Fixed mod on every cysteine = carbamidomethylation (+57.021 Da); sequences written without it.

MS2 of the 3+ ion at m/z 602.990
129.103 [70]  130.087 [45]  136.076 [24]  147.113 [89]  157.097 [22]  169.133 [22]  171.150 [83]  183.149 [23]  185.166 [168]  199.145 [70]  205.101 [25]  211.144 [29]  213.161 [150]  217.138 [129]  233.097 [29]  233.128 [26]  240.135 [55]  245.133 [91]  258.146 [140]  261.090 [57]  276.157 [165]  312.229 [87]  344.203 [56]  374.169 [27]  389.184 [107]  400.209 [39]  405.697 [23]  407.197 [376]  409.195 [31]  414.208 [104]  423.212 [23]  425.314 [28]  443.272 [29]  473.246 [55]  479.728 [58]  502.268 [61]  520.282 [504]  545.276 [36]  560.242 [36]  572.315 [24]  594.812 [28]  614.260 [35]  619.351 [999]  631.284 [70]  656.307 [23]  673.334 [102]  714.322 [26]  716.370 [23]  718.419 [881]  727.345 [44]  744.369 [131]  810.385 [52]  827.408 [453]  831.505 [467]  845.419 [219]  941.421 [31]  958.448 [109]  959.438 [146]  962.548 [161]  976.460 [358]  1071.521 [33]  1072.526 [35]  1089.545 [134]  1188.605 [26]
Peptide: LPYQGNATMLVVLMEK (confidence 98%)
Mods: none
Chemical formula: C81H135N19O23S2
Calculated mass: 1805.9420 Da
Intensity explained: 90%
Source protein: Protein Z-dependent protease inhibitor (SERPINA10, Q9UK55)
Protein positions: 290-305
Neutral mass: 1805.948 Da
Residues the ladder does not order: L1-P2, Y3-Q4, G5-N6
Annotation:
129.103: y1-H2O
130.087: y1-NH3
136.076: immonium Y
147.113: y1
171.150: internal VV-CO
183.149: a2
185.166: internal LV-CO
199.145: internal VV
205.101: internal TM-CO
211.144: b2
213.161: internal LV
217.138: internal ML-CO
233.097: internal TM
245.133: internal ML
258.146: y2-H2O
261.090: internal ME
276.157: y2
312.229: internal LVV
344.203: internal MLV
389.184: y3-H2O
407.197: y3
425.314: internal LVVL
443.272: internal MLVV
473.246: internal VLME
502.268: b4
520.282: y4
619.351: y5
631.284: internal PYQGNA
656.307: b6-NH3
673.334: b6
718.419: y6
727.345: b7-NH3
744.369: b7
827.408: b8-H2O
831.505: y7
845.419: b8
958.448: b9-H2O
959.438: b9-NH3
962.548: y8
976.460: b9
1072.526: b10-NH3
1089.545: b10
1188.605: b11

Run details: Organism of origin: Homo sapiens. Protein cleavage by trypsin. The data were collected using HCD fragmentation.